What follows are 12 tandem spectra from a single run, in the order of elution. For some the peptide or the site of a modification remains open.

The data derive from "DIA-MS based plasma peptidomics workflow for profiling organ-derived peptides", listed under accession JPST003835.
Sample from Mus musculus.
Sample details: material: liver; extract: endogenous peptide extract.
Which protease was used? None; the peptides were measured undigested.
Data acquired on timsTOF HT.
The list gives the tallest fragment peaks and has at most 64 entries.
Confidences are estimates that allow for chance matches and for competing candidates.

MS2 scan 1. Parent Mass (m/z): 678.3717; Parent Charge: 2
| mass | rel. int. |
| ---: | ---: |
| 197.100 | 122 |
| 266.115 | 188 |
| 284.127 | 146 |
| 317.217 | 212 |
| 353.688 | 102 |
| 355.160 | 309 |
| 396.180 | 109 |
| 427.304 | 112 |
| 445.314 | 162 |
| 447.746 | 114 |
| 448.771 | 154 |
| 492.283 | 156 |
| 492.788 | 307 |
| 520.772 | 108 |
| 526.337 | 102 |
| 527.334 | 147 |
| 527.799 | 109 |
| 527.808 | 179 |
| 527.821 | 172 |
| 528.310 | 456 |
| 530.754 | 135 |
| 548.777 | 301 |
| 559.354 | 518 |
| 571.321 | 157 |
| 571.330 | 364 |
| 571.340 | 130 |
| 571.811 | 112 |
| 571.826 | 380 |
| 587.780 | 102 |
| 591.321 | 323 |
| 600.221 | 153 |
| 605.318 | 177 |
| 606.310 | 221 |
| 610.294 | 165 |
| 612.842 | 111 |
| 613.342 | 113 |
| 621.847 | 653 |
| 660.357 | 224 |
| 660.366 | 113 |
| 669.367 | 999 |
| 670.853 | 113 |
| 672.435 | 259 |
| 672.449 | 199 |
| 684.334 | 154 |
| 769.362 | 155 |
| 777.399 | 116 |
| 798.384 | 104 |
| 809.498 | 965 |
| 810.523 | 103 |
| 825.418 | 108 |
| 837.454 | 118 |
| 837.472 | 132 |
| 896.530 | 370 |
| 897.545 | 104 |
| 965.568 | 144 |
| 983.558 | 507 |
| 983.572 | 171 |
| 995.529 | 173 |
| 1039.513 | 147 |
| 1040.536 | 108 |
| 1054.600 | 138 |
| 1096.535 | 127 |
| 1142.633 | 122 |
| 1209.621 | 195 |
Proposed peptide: (ac)-ATSASSHLNKGIK (confidence 99%)
Modifications: acetylation on the N-terminus | Precursor mass error: +6.2 ppm | Intensity explained: 53% | Bonds covered: 12 of 12 | From protein: Glutamine synthetase (Glul, P15105)
Annotation: 669.367: precursor-18^2+, 809.498: y7, 621.847: y12^2+, 559.354: y5, 983.558: y9, 896.530: y8, 355.160: b4-18, 548.777: b11^2+, 672.435: y6, 317.217: y3, 1209.621: b12, 527.808: y10^2+, 605.318: b12^2+, 445.314: y4, 571.321: y11^2+, 492.283: y9^2+, 448.771: y8^2+, 1039.513: b10, 284.127: b3-18, 965.568: y9-18, 1054.600: y10, 1096.535: b11, 613.342: y12-18^2+ M+1, 427.304: y4-18, 612.842: y12-18^2+

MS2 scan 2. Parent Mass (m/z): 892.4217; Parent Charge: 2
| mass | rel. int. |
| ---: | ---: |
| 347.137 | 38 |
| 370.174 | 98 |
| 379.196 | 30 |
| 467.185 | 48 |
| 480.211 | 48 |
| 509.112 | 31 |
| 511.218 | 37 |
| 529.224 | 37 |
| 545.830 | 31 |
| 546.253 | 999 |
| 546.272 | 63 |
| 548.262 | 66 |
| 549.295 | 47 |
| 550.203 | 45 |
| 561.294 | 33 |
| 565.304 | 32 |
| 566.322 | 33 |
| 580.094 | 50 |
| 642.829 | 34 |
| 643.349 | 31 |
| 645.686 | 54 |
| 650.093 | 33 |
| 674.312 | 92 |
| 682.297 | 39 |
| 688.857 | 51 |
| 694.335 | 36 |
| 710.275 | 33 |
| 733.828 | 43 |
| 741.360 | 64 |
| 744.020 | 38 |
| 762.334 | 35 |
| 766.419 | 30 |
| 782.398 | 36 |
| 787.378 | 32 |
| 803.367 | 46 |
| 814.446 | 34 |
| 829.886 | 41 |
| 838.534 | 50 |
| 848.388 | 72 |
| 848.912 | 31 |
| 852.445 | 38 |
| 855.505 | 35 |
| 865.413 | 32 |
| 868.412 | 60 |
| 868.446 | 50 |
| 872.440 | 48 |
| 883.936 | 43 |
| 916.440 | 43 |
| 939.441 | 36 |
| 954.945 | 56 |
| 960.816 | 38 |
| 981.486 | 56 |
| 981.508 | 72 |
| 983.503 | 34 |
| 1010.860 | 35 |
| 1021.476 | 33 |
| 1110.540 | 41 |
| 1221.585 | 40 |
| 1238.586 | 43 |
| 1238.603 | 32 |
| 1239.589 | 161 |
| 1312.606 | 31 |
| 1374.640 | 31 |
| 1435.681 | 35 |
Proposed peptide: PTTPPAESSIEQPGSQSA (confidence 90%)
Modifications: none | Precursor mass error: +0.9 ppm | Intensity explained: 44% | Bonds covered: 6 of 17 | From protein: Small ribosomal subunit protein mS40 (Mrps18b, Q99N84)
Annotation: 546.253: y6, 370.174: internal-QPGS, 674.312: y7, 868.412: b9, 981.486: b10, 803.367: y8, 1238.586: b12, 916.440: y9, 1110.540: b11, 1221.585: b12-17, 529.224: y6-17, 694.335: b7, 565.304: b6, 1374.640: b14-18, 379.196: b4-18

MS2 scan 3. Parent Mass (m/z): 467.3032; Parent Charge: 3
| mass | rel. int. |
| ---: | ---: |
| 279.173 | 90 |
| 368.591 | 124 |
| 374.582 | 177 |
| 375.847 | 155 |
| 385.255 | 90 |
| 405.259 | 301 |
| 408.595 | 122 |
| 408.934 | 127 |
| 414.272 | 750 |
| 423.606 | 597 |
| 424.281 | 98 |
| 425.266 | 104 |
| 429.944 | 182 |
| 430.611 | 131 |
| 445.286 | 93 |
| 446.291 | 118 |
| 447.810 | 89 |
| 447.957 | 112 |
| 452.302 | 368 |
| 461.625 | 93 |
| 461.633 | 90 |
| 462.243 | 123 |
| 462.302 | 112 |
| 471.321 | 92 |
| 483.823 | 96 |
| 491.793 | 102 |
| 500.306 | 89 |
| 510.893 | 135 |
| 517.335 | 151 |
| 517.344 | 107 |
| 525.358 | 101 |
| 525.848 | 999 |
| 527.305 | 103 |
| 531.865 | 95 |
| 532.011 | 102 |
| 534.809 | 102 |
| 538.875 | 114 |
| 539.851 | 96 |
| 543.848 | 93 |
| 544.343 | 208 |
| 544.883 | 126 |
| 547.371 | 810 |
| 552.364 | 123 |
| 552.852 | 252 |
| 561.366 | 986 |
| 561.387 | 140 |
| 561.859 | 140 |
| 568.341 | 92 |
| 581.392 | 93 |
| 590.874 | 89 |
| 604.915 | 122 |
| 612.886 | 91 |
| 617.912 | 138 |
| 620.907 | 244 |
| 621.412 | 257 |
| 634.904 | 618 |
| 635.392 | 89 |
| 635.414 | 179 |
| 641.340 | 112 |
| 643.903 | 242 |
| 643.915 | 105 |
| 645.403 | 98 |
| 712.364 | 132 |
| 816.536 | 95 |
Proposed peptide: RLSARPKIKAFL (confidence 90%)
Modifications: none | Precursor mass error: +3.9 ppm | Intensity explained: 30% | Bonds covered: 5 of 11
Annotation: 525.848: b9^2+, 561.366: b10^2+, 634.904: b11^2+, 405.259: b7^2+, 552.852: b10-17^2+, 517.335: b9-17^2+, 552.364: b10-18^2+, 816.536: y7, 461.625: precursor-17^3+, 279.173: y2

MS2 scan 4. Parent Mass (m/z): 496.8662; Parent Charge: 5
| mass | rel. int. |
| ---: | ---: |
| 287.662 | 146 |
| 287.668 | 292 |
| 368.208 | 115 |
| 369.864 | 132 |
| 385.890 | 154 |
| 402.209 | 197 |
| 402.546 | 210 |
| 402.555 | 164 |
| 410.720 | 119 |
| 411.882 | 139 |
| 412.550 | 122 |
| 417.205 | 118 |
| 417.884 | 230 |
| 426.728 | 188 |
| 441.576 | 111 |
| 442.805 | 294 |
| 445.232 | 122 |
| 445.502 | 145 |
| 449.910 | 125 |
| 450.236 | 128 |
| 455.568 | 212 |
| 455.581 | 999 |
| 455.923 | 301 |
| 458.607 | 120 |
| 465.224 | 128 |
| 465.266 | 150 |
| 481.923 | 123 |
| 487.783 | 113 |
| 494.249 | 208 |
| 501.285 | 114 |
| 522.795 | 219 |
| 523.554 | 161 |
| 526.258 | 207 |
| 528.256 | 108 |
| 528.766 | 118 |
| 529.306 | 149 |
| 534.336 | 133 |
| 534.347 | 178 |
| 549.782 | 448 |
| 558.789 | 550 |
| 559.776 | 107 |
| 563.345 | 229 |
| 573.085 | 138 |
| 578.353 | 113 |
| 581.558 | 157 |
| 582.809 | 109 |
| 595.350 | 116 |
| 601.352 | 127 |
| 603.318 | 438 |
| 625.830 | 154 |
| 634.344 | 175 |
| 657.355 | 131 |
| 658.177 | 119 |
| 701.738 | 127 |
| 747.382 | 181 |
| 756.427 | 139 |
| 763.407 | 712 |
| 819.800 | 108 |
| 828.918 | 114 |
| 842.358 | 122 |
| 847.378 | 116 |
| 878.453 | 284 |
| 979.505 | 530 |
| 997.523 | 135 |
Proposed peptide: HTMRYKALDPRNPHNDRFVL (confidence 90%)
Modifications: none | Precursor mass error: +11.7 ppm | Intensity explained: 33% | Bonds covered: 6 of 19 | From protein: Transketolase (Tkt, P40142)
Annotation: 455.581: y11^3+, 763.407: y6, 558.789: b9^2+, 979.505: y8-18, 549.782: b9-18^2+, 526.258: b4, 634.344: y10^2+, 625.830: y10-17^2+, 997.523: y8, 534.336: y4, 368.208: internal-PRN

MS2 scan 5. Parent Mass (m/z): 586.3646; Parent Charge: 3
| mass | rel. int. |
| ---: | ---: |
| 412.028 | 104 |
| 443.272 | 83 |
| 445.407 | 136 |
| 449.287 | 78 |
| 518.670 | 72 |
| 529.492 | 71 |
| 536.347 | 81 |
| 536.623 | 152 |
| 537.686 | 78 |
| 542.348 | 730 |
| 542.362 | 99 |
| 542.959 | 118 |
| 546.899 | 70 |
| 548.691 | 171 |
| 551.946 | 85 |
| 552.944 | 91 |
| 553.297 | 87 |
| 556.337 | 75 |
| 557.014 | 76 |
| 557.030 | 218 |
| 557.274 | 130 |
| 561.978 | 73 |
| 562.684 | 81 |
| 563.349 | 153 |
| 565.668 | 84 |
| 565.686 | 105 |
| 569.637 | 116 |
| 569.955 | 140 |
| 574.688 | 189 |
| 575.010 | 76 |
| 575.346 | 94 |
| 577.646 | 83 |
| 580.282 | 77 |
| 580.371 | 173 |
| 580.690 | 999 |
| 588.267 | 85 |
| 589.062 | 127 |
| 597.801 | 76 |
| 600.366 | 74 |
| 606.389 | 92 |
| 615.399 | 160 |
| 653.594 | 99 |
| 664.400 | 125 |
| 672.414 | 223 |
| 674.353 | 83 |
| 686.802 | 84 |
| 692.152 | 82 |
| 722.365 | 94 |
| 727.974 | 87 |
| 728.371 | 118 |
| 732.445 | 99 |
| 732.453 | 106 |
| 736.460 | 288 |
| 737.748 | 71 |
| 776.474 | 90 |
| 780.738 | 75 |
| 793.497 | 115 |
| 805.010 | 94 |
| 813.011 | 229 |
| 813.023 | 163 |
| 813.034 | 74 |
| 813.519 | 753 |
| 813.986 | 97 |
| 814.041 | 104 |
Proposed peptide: ATLKDITRRLKSIKN (confidence 60%)
Annotation: 580.690: precursor-17^3+, 736.460: y12^2+, 813.011: b14^2+, 672.414: y11^2+, 580.371: precursor-18^3+, 606.389: y10-17^2+, 562.684: y14^3+

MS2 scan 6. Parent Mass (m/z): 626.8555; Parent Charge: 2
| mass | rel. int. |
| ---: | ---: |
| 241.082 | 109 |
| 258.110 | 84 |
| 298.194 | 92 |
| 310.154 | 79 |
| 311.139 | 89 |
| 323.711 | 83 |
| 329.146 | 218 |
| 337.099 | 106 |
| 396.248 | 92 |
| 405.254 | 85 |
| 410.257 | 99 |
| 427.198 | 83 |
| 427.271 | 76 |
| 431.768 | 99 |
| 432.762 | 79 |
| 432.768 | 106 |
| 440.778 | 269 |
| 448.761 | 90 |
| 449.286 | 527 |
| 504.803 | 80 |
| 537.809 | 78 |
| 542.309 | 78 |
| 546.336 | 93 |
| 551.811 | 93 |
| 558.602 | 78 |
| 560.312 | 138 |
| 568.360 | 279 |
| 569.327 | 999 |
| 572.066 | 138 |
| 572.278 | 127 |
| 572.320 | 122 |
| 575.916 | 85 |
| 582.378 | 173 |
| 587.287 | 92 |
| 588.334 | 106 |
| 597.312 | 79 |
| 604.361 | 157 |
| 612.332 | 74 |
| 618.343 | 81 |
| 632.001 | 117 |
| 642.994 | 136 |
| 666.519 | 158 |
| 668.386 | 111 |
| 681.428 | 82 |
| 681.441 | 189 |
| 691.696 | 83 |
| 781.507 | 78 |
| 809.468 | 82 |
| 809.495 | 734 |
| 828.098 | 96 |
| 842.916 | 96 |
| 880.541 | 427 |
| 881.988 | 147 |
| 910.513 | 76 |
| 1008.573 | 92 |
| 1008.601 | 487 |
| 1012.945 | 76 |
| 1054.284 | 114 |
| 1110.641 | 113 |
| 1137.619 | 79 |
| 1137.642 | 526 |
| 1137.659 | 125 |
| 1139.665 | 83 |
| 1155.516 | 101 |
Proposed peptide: QVRALLQAQEP (confidence 98%)
Modifications: none | Precursor mass error: +2.3 ppm | Intensity explained: 51% | Bonds covered: 6 of 10 | From protein: Argininosuccinate lyase (Asl, Q91YI0)
Annotation: 569.327: b10^2+, 809.495: b7, 1137.642: b10, 1008.601: b9, 880.541: b8, 568.360: b5, 440.778: b8^2+, 329.146: internal-AQE, 681.441: b6, 560.312: b10-18^2+, 572.278: y5, 431.768: b8-18^2+, 396.248: b7-18^2+, 311.139: internal-AQE-18, 405.254: b7^2+, 258.110: internal-QE, 618.343: precursor-17^2+, 504.803: b9^2+, 781.507: a7

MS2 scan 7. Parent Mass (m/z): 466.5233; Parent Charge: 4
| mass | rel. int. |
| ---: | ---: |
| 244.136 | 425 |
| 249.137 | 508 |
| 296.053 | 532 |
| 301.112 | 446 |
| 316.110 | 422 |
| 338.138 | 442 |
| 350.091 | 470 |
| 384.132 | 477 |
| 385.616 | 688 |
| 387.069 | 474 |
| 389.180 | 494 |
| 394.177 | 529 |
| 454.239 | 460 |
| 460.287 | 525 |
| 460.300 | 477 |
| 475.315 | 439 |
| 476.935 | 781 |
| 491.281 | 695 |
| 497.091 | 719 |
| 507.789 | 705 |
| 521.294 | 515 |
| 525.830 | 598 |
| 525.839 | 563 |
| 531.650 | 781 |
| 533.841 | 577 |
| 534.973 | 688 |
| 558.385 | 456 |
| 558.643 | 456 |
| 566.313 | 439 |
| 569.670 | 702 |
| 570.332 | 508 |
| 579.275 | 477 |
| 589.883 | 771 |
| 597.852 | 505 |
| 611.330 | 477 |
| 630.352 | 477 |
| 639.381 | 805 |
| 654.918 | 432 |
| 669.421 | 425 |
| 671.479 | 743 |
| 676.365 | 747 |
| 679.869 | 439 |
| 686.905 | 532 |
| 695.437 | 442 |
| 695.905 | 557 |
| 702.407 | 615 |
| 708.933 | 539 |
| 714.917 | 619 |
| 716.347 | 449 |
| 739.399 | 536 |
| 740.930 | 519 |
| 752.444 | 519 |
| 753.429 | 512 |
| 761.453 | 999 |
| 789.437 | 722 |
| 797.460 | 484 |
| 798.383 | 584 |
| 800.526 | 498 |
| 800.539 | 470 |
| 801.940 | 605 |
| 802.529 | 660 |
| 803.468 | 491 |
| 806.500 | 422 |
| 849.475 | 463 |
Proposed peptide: GVNADVEKHLELGKKLL (confidence 90%)
Modifications: none | Precursor mass error: +0.8 ppm | Intensity explained: 17% | Bonds covered: 7 of 16 | From protein: DnaJ homolog subfamily C member 3 (Dnajc3, Q91YW3)
Annotation: 761.453: y13^2+, 531.650: y14^3+, 589.883: y10^2+, 671.479: y6, 569.670: y15^3+, 525.839: y9^2+, 752.444: y13-18^2+, 800.526: y7, 695.437: y12-17^2+

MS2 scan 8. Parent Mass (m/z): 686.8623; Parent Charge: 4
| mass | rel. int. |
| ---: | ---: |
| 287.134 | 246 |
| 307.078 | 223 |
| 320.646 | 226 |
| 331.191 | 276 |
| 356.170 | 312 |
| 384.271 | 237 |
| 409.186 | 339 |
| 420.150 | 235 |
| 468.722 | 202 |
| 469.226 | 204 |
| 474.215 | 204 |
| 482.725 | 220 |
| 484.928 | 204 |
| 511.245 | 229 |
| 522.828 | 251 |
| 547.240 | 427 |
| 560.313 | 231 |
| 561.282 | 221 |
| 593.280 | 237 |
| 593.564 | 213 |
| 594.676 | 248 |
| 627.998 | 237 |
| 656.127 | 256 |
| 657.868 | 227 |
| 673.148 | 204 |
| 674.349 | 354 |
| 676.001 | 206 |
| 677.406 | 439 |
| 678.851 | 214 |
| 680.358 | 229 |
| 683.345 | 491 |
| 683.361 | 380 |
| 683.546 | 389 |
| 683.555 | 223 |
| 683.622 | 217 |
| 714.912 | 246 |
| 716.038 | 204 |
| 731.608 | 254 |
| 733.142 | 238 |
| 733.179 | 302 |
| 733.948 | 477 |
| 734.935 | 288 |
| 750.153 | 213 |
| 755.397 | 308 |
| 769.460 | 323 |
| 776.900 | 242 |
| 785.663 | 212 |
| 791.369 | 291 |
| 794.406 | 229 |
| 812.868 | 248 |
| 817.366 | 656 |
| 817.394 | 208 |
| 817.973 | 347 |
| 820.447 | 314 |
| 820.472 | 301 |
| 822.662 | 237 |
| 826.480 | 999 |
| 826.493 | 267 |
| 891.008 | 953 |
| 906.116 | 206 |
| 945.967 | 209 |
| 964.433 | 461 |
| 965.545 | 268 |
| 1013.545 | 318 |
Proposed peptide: MRASQQDFENALNQVKLLKKDPGN (confidence 90%)
Modifications: none | Precursor mass error: +4.6 ppm | Intensity explained: 34% | Bonds covered: 7 of 23 | From protein: Enoyl-CoA delta isomerase 2 (Eci2, Q9WUR2)
Annotation: 826.480: y15^2+, 891.008: y16^2+, 817.366: b7, 733.948: y13^2+, 964.433: b8, 677.406: y12^2+, 547.240: b9^2+, 817.973: y15-17^2+, 409.186: b7^2+, 769.460: y14^2+, 1013.545: y18-17^2+, 331.191: a3, 287.134: y3, 482.725: b8^2+

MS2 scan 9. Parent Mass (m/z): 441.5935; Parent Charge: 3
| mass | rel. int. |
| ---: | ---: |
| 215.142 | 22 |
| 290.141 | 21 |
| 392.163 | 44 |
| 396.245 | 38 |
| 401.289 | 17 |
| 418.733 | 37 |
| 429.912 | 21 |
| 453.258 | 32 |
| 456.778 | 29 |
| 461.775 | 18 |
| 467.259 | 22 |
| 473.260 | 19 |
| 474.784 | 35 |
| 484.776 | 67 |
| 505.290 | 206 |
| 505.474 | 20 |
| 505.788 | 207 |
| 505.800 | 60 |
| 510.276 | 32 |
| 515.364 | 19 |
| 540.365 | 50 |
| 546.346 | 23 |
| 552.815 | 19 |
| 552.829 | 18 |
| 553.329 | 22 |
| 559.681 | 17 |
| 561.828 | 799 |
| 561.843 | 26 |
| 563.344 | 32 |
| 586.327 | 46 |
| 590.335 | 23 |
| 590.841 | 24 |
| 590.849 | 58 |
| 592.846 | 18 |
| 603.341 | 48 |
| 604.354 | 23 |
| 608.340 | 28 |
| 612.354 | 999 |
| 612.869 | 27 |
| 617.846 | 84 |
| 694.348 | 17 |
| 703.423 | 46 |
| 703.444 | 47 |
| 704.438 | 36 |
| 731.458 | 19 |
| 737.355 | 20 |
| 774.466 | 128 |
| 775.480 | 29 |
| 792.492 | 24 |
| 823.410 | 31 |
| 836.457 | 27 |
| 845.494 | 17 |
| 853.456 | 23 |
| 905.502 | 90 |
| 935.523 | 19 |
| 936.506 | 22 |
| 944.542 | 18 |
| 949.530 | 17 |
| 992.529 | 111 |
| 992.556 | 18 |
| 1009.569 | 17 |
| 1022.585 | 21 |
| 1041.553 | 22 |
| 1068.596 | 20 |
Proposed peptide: VTLSMAYRLLR (confidence 99%)
Modifications: none | Precursor mass error: +3.5 ppm | Intensity explained: 69% | Bonds covered: 6 of 10 | From protein: Microsomal glutathione S-transferase 1 (Mgst1, Q91VS7)
Annotation: 612.354: y10^2+, 561.828: y9^2+, 505.788: y8^2+ M+1, 505.290: y8^2+, 774.466: y6-17, 992.529: y8-17, 905.502: y7-17, 540.365: y4-17, 603.341: y10-18^2+, 703.423: y5-17, 396.245: y6^2+, 453.258: y7-17^2+, 546.346: internal-YRLL, 215.142: internal-TL, 553.329: y9-18^2+ M+1, 552.829: y9-18^2+, 461.775: y7^2+, 1009.569: y8, 401.289: y3

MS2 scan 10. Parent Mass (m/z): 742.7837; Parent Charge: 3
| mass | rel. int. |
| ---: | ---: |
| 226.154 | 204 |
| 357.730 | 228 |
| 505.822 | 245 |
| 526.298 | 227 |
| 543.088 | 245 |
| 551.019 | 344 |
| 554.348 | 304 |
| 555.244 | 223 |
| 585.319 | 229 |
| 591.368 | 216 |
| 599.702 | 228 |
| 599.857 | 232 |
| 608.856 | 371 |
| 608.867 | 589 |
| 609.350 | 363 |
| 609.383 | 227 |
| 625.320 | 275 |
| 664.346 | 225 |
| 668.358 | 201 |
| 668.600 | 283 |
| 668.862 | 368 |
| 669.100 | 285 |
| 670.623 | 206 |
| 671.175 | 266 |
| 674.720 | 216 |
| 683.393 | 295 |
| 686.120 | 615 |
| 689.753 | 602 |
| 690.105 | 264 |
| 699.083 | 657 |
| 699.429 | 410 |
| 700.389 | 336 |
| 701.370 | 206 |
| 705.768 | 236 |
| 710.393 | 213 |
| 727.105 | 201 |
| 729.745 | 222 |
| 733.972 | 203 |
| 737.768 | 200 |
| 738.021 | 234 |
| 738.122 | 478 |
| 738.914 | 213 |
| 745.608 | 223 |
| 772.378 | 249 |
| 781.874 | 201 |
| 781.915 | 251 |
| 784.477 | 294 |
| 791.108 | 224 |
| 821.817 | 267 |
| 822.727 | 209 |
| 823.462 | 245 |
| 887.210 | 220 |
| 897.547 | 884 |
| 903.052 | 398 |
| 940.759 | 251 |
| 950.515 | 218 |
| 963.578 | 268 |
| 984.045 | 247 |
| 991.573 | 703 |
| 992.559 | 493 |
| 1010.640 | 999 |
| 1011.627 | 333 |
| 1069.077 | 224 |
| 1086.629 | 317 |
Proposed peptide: VIVTRSGAILPKPVKMSFGLL (confidence 90%)
Modifications: none | Precursor mass error: -1.8 ppm | Intensity explained: 21% | Bonds covered: 5 of 20 | From protein: Essential MCU regulator, mitochondrial (Smdt1, Q9DB10)
Annotation: 1010.640: b10, 897.547: b9, 991.573: y9, 608.856: y11^2+, 554.348: b11^2+, 784.477: b8, 505.822: b10^2+, 599.857: y11-18^2+, 609.383: b12-18^2+

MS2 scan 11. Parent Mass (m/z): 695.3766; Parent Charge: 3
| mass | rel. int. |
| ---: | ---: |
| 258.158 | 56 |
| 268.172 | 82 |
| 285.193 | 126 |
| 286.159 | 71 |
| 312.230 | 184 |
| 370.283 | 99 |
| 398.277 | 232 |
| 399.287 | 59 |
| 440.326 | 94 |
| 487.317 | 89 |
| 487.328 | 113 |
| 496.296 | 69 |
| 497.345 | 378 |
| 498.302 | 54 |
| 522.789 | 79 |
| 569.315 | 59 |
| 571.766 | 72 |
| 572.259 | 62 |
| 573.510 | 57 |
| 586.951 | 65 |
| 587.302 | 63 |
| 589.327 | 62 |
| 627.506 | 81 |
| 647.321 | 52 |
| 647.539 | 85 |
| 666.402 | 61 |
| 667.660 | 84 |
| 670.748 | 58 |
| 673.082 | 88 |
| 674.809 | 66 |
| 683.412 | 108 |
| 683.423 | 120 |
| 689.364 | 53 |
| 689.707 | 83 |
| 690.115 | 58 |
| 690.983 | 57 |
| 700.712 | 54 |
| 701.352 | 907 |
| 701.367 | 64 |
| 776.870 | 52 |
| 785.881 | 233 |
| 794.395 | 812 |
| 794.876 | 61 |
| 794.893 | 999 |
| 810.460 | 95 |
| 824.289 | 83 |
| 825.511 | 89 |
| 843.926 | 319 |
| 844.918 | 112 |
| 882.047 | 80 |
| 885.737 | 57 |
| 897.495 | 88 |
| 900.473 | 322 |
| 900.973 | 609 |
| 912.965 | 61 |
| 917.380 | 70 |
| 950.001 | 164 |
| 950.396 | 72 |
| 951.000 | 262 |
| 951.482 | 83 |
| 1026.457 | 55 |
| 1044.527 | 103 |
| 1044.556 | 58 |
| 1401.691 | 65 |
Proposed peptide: GKVLVWPMEFSHWLNLK (confidence 99%)
Modifications: none | Precursor mass error: +0.1 ppm | Intensity explained: 69% | Bonds covered: 11 of 16 | From protein: UDP-glucuronosyltransferase (Ugt2b34, Q8K154)
Annotation: 794.893: y12^2+ M+1, 701.352: y11^2+, 794.395: y12^2+, 900.973: y14^2+ M+1, 497.345: b5, 900.473: y14^2+, 843.926: y13^2+, 785.881: y12-17^2+, 398.277: b4, 312.230: internal-VLV, 950.001: y15^2+, 285.193: b3, 683.423: b6, 487.328: y4, 370.283: a4, 810.460: y6, 440.326: internal-KVLV, 897.495: y7, 689.707: precursor-17^3+, 522.789: y8^2+, 1401.691: y11, 587.302: y9^2+, 666.402: b6-17, 912.965: b15^2+, 1044.556: y8, 689.364: precursor-18^3+

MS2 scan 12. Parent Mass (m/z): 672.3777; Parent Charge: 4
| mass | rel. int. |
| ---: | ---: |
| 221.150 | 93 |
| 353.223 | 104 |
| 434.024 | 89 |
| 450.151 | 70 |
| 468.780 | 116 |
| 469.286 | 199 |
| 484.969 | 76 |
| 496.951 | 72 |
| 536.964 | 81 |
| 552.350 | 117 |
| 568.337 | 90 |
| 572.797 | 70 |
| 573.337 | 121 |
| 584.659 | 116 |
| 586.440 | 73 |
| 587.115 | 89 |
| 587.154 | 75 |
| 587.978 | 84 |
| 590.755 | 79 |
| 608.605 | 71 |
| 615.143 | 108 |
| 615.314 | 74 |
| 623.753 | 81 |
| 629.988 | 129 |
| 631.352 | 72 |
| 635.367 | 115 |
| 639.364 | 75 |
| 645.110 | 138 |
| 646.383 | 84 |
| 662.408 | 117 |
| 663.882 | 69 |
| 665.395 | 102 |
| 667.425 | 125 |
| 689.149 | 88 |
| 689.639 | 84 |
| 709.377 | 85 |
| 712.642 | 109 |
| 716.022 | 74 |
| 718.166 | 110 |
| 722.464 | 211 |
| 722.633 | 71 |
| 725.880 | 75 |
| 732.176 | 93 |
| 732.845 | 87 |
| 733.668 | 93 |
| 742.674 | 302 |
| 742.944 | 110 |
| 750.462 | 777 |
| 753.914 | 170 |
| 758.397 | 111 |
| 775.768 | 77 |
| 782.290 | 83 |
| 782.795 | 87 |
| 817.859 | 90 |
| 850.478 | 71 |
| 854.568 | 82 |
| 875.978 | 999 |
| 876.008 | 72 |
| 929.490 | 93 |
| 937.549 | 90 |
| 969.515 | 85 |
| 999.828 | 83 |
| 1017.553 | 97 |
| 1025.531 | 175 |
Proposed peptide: ARLQPALWPFPRSVQMFPRLLY (confidence 60%)
Annotation: 875.978: y14^2+, 750.462: b7, 722.464: a7, 469.286: b4, 753.914: y12^2+, 468.780: b8^2+, 639.364: b11^2+